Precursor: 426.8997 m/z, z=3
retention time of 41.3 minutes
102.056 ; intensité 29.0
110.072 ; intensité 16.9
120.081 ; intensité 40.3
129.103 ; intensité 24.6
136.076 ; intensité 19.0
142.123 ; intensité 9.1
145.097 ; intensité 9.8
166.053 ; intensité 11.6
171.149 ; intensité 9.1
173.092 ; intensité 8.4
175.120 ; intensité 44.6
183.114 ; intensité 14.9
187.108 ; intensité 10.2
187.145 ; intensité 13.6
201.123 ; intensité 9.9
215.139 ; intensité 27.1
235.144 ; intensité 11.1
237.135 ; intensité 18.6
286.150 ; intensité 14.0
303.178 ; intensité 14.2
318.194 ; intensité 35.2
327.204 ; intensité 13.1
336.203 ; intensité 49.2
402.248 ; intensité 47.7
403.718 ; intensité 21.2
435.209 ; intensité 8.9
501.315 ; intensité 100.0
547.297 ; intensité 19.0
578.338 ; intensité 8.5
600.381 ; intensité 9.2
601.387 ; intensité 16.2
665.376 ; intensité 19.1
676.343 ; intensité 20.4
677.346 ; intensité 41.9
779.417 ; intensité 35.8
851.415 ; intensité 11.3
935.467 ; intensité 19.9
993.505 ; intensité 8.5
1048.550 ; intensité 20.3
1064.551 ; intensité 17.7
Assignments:
120.081: imm F
175.120: y1
187.145: a2
215.139: b2
578.338: y5
665.376: y6
779.417: y7
993.505: y9
1064.551: y10
Peptide call: LTADVNSGFAKR
Confidence: 99%
Formula: C55H91N17O18 | Calculated mass: 1277.6728 Da | Matched intensity: 24% | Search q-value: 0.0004 | Residues whose order the peaks leave open: L1-T2, D4-V5, G8-K11
Likely co-fragmented peptide: HVVPNEVVVQR [z=3] - b2 237.135, y2 303.178, b3 336.203, y3 402.248, y4 501.315, b5 547.297, y5 600.381, b6 676.343

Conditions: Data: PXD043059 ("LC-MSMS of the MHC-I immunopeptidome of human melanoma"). Sampled organism(s): Homo sapiens. The sample: extract: MHC class I immunoprecipitated peptides. The experiment did not involve protease digestion of the sample. Which instrument? orbitrap.